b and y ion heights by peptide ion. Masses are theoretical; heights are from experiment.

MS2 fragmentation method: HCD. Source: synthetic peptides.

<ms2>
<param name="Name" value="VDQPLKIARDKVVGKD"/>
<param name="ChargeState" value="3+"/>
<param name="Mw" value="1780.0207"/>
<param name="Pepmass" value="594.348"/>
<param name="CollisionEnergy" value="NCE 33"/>
<mz>134.0448 215.1026 262.1397 319.1612 343.1612 418.2296 494.2827 511.3113 550.8248 568.8248 614.8723 632.8723 645.3930 671.4142 682.4064 719.9407 731.9407 783.9699 841.4834 987.5582</mz>
<intensity>12 21 14 28 12 10 4 8 4 3 10 5 5 9 5 100 6 13 33 4</intensity>
<ann>"y1" "b2" "y2" "y3" "b3" "y4" "y9^2+" "b9^2+" "y10^2+" "b10^2+" "y11^2+" "b11^2+" "y6" "y12^2+" "b12^2+" "y13^2+" "b13^2+" "y14^2+" "y15^2+" "y9"</ann>
</ms2>

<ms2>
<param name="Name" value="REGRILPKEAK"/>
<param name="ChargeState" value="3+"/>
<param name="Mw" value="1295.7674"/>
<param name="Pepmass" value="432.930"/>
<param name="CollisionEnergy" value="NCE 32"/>
<mz>147.1128 218.1499 250.1404 286.1510 286.6738 306.6824 343.1725 347.1925 363.2245 411.7509 475.7983 499.2736 506.3191 540.3196 570.8404 572.3402 575.8382 685.4243 725.4417 822.4944 950.5894</mz>
<intensity>40 43 15 6 2 6 1 4 24 7 75 1 3 100 2 11 30 2 1 2 1</intensity>
<ann>"y1" "y2" "b4^2+" "b2" "y5^2+" "b5^2+" "b3" "y3" "b6^2+" "b7^2+" "b8^2+" "b4" "y9^2+" "b9^2+" "y10^2+" "y5" "b10^2+" "y6" "b6" "b7" "b8"</ann>
</ms2>

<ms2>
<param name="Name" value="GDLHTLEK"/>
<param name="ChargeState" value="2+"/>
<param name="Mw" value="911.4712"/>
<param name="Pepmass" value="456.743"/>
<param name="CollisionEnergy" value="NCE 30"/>
<mz>147.1128 173.0557 314.1767 370.7187 423.1987 490.2871 524.2463 627.3461 766.3730</mz>
<intensity>100 13 38 81 20 63 37 68 22</intensity>
<ann>"y1" "b2" "y5^2+" "y6^2+" "b4" "y4" "b5" "y5" "b7"</ann>
</ms2>

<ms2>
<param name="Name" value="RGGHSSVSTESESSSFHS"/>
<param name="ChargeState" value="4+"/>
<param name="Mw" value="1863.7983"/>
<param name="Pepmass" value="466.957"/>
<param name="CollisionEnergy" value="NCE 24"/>
<mz>106.0499 204.6087 239.1082 243.1088 248.1248 282.6243 291.6408 326.1403 333.4932 341.1750 362.5038 384.6910 390.1772 405.5181 408.2102 434.1776 434.5287 435.2148 477.2092 495.2422 499.7361 543.2521 564.2413 582.2743 607.7734 642.2729 651.2733 681.3427 768.3748 780.3159 867.3479 869.4224 998.4650</mz>
<intensity>10 1 1 16 2 8 6 18 2 14 6 15 18 3 6 7 7 26 36 2 100 58 48 3 29 11 98 13 5 11 10 2 2</intensity>
<ann>"y1" "b4^2+" "y4^2+" "y2" "b5^2+" "y5^2+" "b6^2+" "y6^2+" "b10^3+" "b7^2+" "b11^3+" "b8^2+" "y3" "b12^3+" "b4" "y8^2+" "b13^3+" "b9^2+" "y4" "b5" "b10^2+" "b11^2+" "y5" "b6" "b12^2+" "y12^2+" "y6" "b7" "b8" "y7" "y8" "b9" "b10"</ann>
</ms2>

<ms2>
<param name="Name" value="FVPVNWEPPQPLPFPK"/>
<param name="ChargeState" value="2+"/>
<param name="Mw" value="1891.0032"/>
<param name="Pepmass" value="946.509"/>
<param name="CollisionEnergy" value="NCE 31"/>
<mz>147.1128 244.1656 247.1441 344.1969 391.2340 443.2653 462.2711 488.2867 510.7975 557.3082 601.3708 698.4236 743.3875 823.4405 826.4822 872.4301 923.5349 1020.5877 1149.6302 1335.7096 1449.7526 1548.8209 1645.8737</mz>
<intensity>1 16 6 4 2 1 1 17 5 1 1 17 1 3 1 1 7 100 11 6 6 1 2</intensity>
<ann>"y1" "y2" "b2" "b3" "y3" "b4" "y8^2+" "y4" "y9^2+" "b5" "y5" "y6" "b6" "y14^2+" "y7" "b7" "y8" "y9" "y10" "y11" "y12" "y13" "y14"</ann>
</ms2>

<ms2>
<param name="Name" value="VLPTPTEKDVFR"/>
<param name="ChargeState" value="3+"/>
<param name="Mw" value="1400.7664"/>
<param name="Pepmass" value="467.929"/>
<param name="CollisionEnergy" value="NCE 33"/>
<mz>175.1190 213.1598 322.1874 332.6925 397.2138 421.2558 447.7376 496.2640 536.2827 546.7878 595.3142 651.8563 664.3777 793.4203 894.4680 991.5208 1092.5684</mz>
<intensity>7 16 6 2 9 12 12 100 14 19 13 2 12 13 13 34 2</intensity>
<ann>"y1" "b2" "y2" "y5^2+" "y6^2+" "y3" "y7^2+" "y8^2+" "y4" "y9^2+" "y10^2+" "y11^2+" "y5" "y6" "y7" "y8" "y9"</ann>
</ms2>

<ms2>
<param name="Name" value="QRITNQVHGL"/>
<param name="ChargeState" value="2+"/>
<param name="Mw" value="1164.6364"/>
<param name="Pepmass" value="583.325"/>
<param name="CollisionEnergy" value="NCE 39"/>
<mz>132.1019 285.1670 307.1745 326.1823 371.2037 489.2674 499.2987 517.7781 613.3416 741.4002 840.4686</mz>
<intensity>2 6 9 60 15 7 8 4 36 100 75</intensity>
<ann>"y1" "b2" "b5^2+" "y3" "b6^2+" "b8^2+" "b4" "b9^2+" "b5" "b6" "b7"</ann>
</ms2>

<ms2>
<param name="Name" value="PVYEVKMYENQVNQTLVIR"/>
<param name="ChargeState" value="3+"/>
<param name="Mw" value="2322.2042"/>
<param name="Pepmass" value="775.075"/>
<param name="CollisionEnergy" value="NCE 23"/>
<mz>175.1190 197.1284 288.2030 360.1918 387.2714 422.2560 471.7902 489.2344 500.3555 505.7544 535.8195 570.2757 588.3028 592.8409 601.4032 627.2972 657.3622 691.3265 716.3978 729.4617 740.8607 797.8821 804.4141 843.5047 847.4382 861.9114 868.4616 912.4352 917.9958 942.5731 968.9773 982.5172 1010.5016 1018.5115 1064.0488 1070.6317 1075.0536 1113.5830 1139.5442 1184.6746 1253.5870 1313.7172 1381.6456 1480.7141 1607.8210</mz>
<intensity>13 40 13 8 15 7 5 13 11 1 4 4 17 5 23 9 2 53 4 21 24 9 2 100 3 9 9 6 10 33 2 13 6 3 72 4 3 9 7 4 5 2 7 4 2</intensity>
<ann>"y1" "b2" "y2" "b3" "y3" "y7^2+" "y8^2+" "b4" "y4" "b8^2+" "y9^2+" "b9^2+" "b5" "y10^2+" "y5" "b10^2+" "y11^2+" "b11^2+" "b6" "y6" "b12^2+" "b13^2+" "y13^2+" "y7" "b7" "b14^2+" "y14^2+" "b15^2+" "y15^2+" "y8" "b16^2+" "y16^2+" "b8" "b17^2+" "y17^2+" "y9" "b18^2+" "y18^2+" "b9" "y10" "b10" "y11" "b11" "b12" "y13"</ann>
</ms2>

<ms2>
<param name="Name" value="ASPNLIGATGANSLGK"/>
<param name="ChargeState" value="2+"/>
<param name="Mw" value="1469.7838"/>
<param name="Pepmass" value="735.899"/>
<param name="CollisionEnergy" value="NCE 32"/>
<mz>147.1128 159.0764 204.1343 256.1292 317.2183 370.1721 404.2504 483.2562 494.7747 518.2933 551.3168 589.3304 596.3402 608.3383 646.3519 653.3617 656.8646 700.3806 724.3988 747.3995 818.4366 825.4465 875.4581 953.5051 988.5422 1101.6262 1215.6692 1312.7219</mz>
<intensity>2 2 10 1 5 7 9 23 1 7 4 4 5 1 15 2 14 1 1 20 13 1 100 1 44 11 5 2</intensity>
<ann>"y1" "b2" "y2" "b3" "y3" "b4" "y4" "b5" "y11^2+" "y5" "y12^2+" "y6" "b6" "y13^2+" "y7" "b7" "y14^2+" "y15^2+" "b8" "y8" "y9" "b9" "y10" "b11" "y11" "y12" "y13" "y14"</ann>
</ms2>

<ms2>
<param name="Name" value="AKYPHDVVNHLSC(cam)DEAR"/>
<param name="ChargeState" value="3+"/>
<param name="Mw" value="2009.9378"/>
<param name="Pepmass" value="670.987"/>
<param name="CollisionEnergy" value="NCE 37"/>
<mz>175.1190 200.1394 246.1561 363.2027 375.1987 490.2256 494.2193 600.7750 650.2562 707.8226 737.2883 776.3521 824.8785 850.3723 987.4313 1024.5210 1101.4742 1200.5426 1299.6110 1414.6379</mz>
<intensity>25 39 33 30 29 10 5 6 12 10 100 20 25 46 19 9 28 17 9 15</intensity>
<ann>"y1" "b2" "y2" "b3" "y3" "y4" "y8^2+" "y10^2+" "y5" "y12^2+" "y6" "y13^2+" "y14^2+" "y7" "y8" "b9" "y9" "y10" "y11" "y12"</ann>
</ms2>

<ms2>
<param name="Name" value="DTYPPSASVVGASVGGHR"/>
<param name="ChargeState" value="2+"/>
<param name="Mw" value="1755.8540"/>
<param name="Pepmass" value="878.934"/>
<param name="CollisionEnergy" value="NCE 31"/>
<mz>175.1190 217.0819 312.1779 369.1993 380.1452 426.2208 477.1980 525.2892 548.7965 592.3126 612.3212 640.8389 661.2828 683.3583 689.3653 732.3199 740.3798 770.8970 819.3519 821.4208 839.4482 918.4203 938.5167 1017.4888 1025.5487 1096.5858 1183.6178 1280.6705 1377.7234 1540.7866</mz>
<intensity>2 2 1 1 1 2 1 1 1 1 2 5 1 1 100 1 8 2 1 1 8 1 2 1 7 3 3 12 7 1</intensity>
<ann>"y1" "b2" "y2" "y3" "b3" "y4" "b4" "y5" "y12^2+" "y13^2+" "y6" "y14^2+" "b6" "y7" "y15^2+" "b7" "y8" "y16^2+" "b8" "y17^2+" "y9" "b9" "y10" "b10" "y11" "y12" "y13" "y14" "y15" "y16"</ann>
</ms2>

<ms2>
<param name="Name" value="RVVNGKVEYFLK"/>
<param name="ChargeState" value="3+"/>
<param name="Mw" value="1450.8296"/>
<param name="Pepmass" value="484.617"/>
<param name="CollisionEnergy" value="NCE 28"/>
<mz>147.1128 235.1477 256.1768 260.1969 355.2452 377.2401 441.7614 469.2881 523.2931 526.3096 570.3286 596.8273 653.3693 654.4045 699.3712 753.4730 798.4396</mz>
<intensity>100 9 13 22 33 31 15 24 30 39 24 21 8 38 48 10 88</intensity>
<ann>"y1" "b4^2+" "b2" "y2" "b3" "b7^2+" "b8^2+" "b4" "b9^2+" "b5" "y4" "b10^2+" "b11^2+" "b6" "y5" "b7" "y6"</ann>
</ms2>

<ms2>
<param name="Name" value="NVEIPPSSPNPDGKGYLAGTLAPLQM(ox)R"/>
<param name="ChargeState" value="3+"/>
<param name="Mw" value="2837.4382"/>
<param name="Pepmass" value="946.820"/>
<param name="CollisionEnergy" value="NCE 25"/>
<mz>175.1190 214.1186 343.1612 456.2453 660.3497 731.3868 824.4149 826.8994 844.4709 945.5186 947.4707 1002.5401 1008.0226 1073.5771 1095.0546 1143.5809 1186.6613 1192.1074 1248.6494 1313.1707 1591.8624</mz>
<intensity>1 31 58 16 7 6 2 2 2 1 73 6 2 4 3 5 2 100 3 4 1</intensity>
<ann>"y1" "b2" "b3" "b4" "y5" "y6" "b8" "b16^2+" "y7" "y8" "b19^2+" "y9" "y19^2+" "y10" "y21^2+" "y22^2+" "y11" "y23^2+" "y24^2+" "y25^2+" "y15"</ann>
</ms2>

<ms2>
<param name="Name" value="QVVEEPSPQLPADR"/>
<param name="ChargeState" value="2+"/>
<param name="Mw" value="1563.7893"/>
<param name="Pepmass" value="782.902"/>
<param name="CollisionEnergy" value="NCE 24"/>
<mz>175.1190 228.1343 290.1459 327.2027 361.1830 398.7192 442.2352 456.2453 458.2358 490.7616 555.2829 571.3198 585.2878 619.8042 669.3384 682.3406 699.3784 718.8726 769.3727 796.4312 866.4254 883.4632 980.5160 994.4840 1107.5681 1109.5586 1204.6208 1238.6012 1275.6580 1337.6696 1390.6849 1436.7380</mz>
<intensity>3 24 1 14 1 3 1 10 43 13 4 5 26 1 4 1 1 1 3 17 1 5 100 1 7 15 1 20 1 21 1 1</intensity>
<ann>"y1" "b2" "y2" "b3" "y3" "y7^2+" "y8^2+" "b4" "y4" "y9^2+" "y10^2+" "y5" "b5" "y11^2+" "y12^2+" "b6" "y6" "y13^2+" "b7" "y7" "b8" "y8" "y9" "b9" "b10" "y10" "b11" "y11" "b12" "y12" "b13" "y13"</ann>
</ms2>